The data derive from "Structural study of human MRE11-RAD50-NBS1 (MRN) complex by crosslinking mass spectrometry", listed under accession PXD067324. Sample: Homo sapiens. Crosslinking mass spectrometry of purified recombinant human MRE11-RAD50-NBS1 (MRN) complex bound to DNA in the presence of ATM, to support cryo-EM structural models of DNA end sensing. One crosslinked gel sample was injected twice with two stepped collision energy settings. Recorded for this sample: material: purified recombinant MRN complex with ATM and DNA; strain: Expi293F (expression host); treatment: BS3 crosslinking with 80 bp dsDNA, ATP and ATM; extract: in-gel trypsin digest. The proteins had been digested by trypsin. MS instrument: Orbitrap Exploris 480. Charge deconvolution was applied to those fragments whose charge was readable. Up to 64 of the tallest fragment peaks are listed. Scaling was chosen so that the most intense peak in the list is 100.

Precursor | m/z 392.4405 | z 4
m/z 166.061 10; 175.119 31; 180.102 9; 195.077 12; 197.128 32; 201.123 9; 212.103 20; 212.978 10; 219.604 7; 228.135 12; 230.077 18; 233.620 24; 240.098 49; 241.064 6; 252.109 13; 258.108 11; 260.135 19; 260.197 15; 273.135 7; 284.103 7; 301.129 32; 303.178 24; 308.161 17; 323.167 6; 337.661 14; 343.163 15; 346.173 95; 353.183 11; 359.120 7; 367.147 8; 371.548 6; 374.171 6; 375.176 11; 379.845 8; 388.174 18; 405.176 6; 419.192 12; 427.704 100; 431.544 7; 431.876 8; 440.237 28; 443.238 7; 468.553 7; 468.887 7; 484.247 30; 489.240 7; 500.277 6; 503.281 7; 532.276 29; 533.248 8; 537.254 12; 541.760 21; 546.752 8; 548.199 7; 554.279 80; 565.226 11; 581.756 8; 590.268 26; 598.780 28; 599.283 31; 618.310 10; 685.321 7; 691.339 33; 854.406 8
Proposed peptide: EQLNDLYHNHQR
Confidence: high
Modifications: none
Chemical formula: C66H99N23O22
Calculated monoisotopic mass: 1565.7335 Da
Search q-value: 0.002
From protein: DNA repair protein RAD50 (RAD50, Q92878)
Residues: 302-313
Protein's organism: Homo sapiens
Observed mass: 1565.733 Da
Peptide ends: one end was not made by the enzyme
Residues the ladder does not order: E1-Q2
Marked peaks:
m/z 166.061 10 = n/a; 175.119 31 = y1; 180.102 9 = n/a; 195.077 12 = n/a; 197.128 32 = n/a; 201.123 9 = n/a; 212.103 20 = n/a; 212.978 10 = n/a; 219.604 7 = n/a; 228.135 12 = internal LN; 230.077 18 = internal ND; 233.620 24 = n/a; 240.098 49 = b2-H2O; 241.064 6 = n/a; 252.109 13 = internal HN; 258.108 11 = b2; 260.135 19 = n/a; 260.197 15 = n/a; 273.135 7 = internal YH-CO; 284.103 7 = n/a; 301.129 32 = internal YH; 303.178 24 = y2; 308.161 17 = n/a; 323.167 6 = y7^3; 337.661 14 = y5-NH3^2; 343.163 15 = internal LND; 346.173 95 = y5^2; 353.183 11 = b3-H2O; 359.120 7 = n/a; 367.147 8 = n/a; 371.548 6 = n/a; 374.171 6 = n/a; 375.176 11 = n/a; 379.845 8 = n/a; 388.174 18 = n/a; 405.176 6 = n/a; 419.192 12 = y6-NH3^2; 427.704 100 = y6^2; 431.544 7 = n/a; 431.876 8 = n/a; 440.237 28 = y3; 443.238 7 = n/a; 468.553 7 = n/a; 468.887 7 = n/a; 484.247 30 = y7^2; 489.240 7 = n/a; 500.277 6 = n/a; 503.281 7 = n/a; 532.276 29 = n/a; 533.248 8 = y8-NH3^2; 537.254 12 = y4-NH3; 541.760 21 = y8^2; 546.752 8 = n/a; 548.199 7 = n/a; 554.279 80 = y4; 565.226 11 = n/a; 581.756 8 = n/a; 590.268 26 = y9-NH3^2; 598.780 28 = y9^2; 599.283 31 = y9^2 M+1; 618.310 10 = n/a; 685.321 7 = n/a; 691.339 33 = y5; 854.406 8 = y6